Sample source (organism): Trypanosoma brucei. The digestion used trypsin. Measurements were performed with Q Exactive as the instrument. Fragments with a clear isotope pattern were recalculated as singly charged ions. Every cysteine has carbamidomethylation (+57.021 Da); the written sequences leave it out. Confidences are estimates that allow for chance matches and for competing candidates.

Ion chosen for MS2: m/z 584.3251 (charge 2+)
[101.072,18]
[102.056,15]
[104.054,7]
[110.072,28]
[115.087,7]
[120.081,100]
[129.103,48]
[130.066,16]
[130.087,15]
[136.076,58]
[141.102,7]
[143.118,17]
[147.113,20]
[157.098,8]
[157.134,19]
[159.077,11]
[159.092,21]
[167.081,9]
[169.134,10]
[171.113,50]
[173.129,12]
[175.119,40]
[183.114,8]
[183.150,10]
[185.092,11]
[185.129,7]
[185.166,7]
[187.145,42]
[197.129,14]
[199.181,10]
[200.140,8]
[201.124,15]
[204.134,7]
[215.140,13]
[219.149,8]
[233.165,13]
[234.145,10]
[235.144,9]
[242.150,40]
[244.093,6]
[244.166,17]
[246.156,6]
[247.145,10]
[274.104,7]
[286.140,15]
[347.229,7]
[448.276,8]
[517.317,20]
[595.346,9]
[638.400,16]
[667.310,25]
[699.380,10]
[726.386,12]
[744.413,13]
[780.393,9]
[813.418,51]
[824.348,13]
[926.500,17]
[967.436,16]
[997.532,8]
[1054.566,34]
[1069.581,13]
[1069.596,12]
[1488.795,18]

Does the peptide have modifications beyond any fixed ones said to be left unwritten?
No, none to report.

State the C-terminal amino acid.
It is lysine (K).

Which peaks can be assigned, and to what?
{"immonium M": 104.054, "immonium F": 120.081, "y1-H2O": 129.103, "y1-NH3": 130.087, "a2": 143.118, "y1": 147.113, "b2": 171.113, "y2": 234.145, "b3": 242.150, "y3": 347.229, "y4": 448.276, "y5": 595.346, "y6": 726.386, "y7": 813.418, "y8": 926.500, "y9": 997.532, "y10": 1054.566}

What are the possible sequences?
1. IGAISMFTLSK: very high

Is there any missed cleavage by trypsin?
None were missed.

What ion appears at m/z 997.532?
Ion: y9. m/z: 997.532. Corresponds to the last 9 residues (AISMFTLSK), charge 1+.

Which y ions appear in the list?
y1, y2, y3, y4, y5, y6, y7, y8, y9 and y10.